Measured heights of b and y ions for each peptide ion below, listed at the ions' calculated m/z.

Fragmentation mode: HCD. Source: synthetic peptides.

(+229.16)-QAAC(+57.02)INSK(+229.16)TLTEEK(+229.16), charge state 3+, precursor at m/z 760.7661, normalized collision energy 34
358.229 999 b1
376.276 714 y1
429.266 571 b2
500.303 428 b3
505.318 428 y2
634.361 285 y3
653.903 143 y7 2+
660.334 428 b4
666.379 428 b8 2+
697.419 285 y8 2+
716.903 428 b9 2+
735.409 571 y4
754.440 285 y9 2+
773.445 571 b10 2+
810.982 143 y10 2+
823.969 143 b11 2+
848.493 285 y5
887.461 143 b6
888.490 285 b12 2+
890.998 143 y11 2+
926.516 285 y12 2+
949.540 428 y6
953.011 285 b13 2+
962.035 714 y13 2+

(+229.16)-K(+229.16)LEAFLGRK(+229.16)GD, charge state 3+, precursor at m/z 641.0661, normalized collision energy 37
134.045 30 y1
294.218 250 b1 2+
350.760 100 b2 2+
352.716 30 y4 2+
381.227 90 y5 2+
415.281 569 b3 2+
437.769 90 y6 2+
450.800 390 b4 2+
511.303 60 y7 2+
524.334 509 b5 2+
546.822 999 y8 2+
548.324 300 y3
580.876 240 b6 2+
587.428 390 b1
609.387 140 b7 2+
667.885 100 y10 2+
687.437 170 b8 2+
700.512 90 b2
761.447 130 y5
829.555 380 b3
874.531 779 y6
900.592 130 b4
1047.660 70 b5
1092.636 90 y8
1160.744 40 b6
1221.679 60 y9
1334.763 110 y10

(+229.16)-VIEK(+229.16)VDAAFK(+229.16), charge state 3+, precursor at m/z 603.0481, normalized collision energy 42
376.276 619 y1
442.323 290 b2
464.815 280 b4 2+
514.349 110 b5 2+
523.344 360 y2
571.365 430 b3
571.863 999 b6 2+
594.381 250 y3
607.381 230 b7 2+
618.889 200 y7 2+
642.900 190 b8 2+
665.418 689 y4
683.411 160 y8 2+
716.434 80 b9 2+
780.445 240 y5
879.514 150 y6
928.623 30 b4
1142.719 60 b6
1213.756 30 b7

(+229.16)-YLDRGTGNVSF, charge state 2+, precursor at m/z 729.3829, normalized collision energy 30
166.086 130 y1
253.118 340 y2
393.234 230 b1
417.737 20 b5 2+
468.261 60 b6 2+
496.772 40 b7 2+
506.318 100 b2
553.793 500 b8 2+
603.327 669 b9 2+
621.345 649 b3
646.843 999 b10 2+
681.320 30 y7
777.446 70 b4
837.421 500 y8
952.448 90 y9
1065.532 200 y10
1106.579 60 b8
1205.648 50 b9